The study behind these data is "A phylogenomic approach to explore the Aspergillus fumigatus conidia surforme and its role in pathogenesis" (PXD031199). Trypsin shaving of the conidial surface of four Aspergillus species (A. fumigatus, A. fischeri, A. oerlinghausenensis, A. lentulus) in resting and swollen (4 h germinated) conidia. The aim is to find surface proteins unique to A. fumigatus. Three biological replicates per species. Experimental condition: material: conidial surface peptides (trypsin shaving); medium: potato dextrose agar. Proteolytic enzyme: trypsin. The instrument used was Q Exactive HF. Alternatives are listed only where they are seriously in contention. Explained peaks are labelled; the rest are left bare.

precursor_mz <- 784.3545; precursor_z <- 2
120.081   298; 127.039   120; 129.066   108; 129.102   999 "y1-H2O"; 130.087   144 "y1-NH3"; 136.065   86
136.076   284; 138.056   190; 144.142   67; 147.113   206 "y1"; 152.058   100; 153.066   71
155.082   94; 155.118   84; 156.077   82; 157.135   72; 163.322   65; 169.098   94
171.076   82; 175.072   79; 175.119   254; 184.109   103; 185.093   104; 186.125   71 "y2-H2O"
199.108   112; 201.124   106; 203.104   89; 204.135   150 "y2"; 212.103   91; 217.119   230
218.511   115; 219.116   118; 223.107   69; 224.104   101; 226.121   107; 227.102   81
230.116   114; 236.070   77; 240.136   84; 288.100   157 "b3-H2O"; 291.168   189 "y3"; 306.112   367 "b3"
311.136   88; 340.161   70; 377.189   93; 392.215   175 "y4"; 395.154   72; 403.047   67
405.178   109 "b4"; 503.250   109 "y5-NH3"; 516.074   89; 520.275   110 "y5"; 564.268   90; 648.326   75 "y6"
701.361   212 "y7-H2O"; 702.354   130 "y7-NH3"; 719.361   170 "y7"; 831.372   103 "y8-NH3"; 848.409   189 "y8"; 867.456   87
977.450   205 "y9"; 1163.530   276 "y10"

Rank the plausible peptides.
ASM[+15.9949]VWEEAQQTSGK
ID confidence: 99%

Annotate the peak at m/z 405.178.
The ion at m/z 405.178 is b4, corresponding to the first 4 residues (ASMV), charge 1+.